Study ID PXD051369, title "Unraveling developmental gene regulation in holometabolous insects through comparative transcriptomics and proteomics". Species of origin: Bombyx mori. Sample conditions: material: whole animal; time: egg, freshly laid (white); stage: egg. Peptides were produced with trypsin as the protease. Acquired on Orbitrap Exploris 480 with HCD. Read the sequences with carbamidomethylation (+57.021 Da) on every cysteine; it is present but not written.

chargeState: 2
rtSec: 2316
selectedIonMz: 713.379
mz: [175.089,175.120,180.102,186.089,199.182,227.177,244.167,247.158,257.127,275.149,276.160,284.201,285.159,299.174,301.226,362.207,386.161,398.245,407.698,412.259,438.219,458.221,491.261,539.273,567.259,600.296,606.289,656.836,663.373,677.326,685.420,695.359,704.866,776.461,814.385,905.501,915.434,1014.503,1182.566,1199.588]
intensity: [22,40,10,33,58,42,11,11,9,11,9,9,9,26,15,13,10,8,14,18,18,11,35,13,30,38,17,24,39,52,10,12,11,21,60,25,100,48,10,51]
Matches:
1. ILGQVTHADNTTR 0.99
Modifications: none | Elemental formula: C59H100N20O21 | Theoretical neutral mass: 1424.7372 Da | Bonds covered: 10 of 12 | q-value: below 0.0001 | Source protein: Uncharacterized protein (A0A8R2QZV4) | Protein positions: 264-276 | Observed mass: 1424.743 Da
Peak annotations: 175.120 [y1] | 186.089 [internal GQ] | 199.182 [a2] | 227.177 [b2] | 284.201 [b3] | 285.159 [internal GQV] | 299.174 [internal LGQ] | 398.245 [internal LGQV] | 407.698 [y7^2] | 412.259 [b4] | 458.221 [y8^2] | 491.261 [y4] | 600.296 [y11^2] | 606.289 [y5] | 656.836 [y12^2] | 677.326 [y6] | 704.866 [p-NH3^2] | 814.385 [y7] | 915.434 [y8] | 1014.503 [y9] | 1182.566 [y11-NH3] | 1199.588 [y11]